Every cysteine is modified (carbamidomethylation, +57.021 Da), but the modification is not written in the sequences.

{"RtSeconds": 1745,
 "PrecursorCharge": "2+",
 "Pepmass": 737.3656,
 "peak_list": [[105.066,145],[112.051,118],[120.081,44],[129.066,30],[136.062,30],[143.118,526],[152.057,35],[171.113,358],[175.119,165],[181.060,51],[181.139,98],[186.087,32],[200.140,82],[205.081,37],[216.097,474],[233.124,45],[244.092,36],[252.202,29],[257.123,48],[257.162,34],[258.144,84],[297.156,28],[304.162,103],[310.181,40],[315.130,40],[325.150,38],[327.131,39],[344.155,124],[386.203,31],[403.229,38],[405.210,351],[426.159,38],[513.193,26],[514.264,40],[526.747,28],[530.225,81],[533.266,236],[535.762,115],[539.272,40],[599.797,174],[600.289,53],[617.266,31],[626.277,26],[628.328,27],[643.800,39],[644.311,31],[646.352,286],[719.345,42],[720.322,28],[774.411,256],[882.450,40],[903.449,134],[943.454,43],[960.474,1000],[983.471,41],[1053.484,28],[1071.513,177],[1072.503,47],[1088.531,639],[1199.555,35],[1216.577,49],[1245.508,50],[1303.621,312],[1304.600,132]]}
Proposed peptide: AVSQQGEQLQTER (very strong, 99%)
Modifications: none
Molecular formula: C59H100N20O24
Calculated monoisotopic mass: 1472.7219 Da
Cleavages seen: 11 of 12
Organism: Homo sapiens
Fragment matches: 175.119 is y1; 304.162 is y2; 405.210 is y3; 533.266 is y4; 646.352 is y5; 774.411 is y6; 903.449 is y7; 960.474 is y8; 1088.531 is y9; 1216.577 is y10; 1303.621 is y11; 171.113 is b2; 258.144 is b3; 386.203 is b4; 514.264 is b5; 943.454 is y8-NH3; 1071.513 is y9-NH3; 535.762 is y9-H2O++; 1199.555 is y10-NH3; 599.797 is y10-H2O++; 600.289 is y10-NH3++; 643.800 is y11-NH3++; 143.118 is a2; 186.087 is internal-QG; 216.097 is internal-SQ; 257.123 is internal-QQ; 315.130 is internal-QGE; 344.155 is internal-SQQ

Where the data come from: Source organism: Homo sapiens. Steady-state SILAC comparison of autophagy-deficient (Atg5 knockout) and wild-type primary human fibroblasts. Heavy-labeled wild-type cells with vector were mixed 1:1 with unlabeled Atg5-/- cells from quiescent cultures, then fractionated and analyzed by LC-MS/MS. Recorded for this sample: run type: fraction series; material: primary fibroblasts, quiescent; genotype: mixed 1:1: Atg5 knockout and wild type with vector; method: SILAC 13C6 Arg/Lys heavy (wild type) vs light (Atg5-/-), high-pH fractionation, Q Exactive; silac mix: heavy wild type plus vector, light Atg5-/-; fraction: fraction 1. Note that fragmentation was by HCD.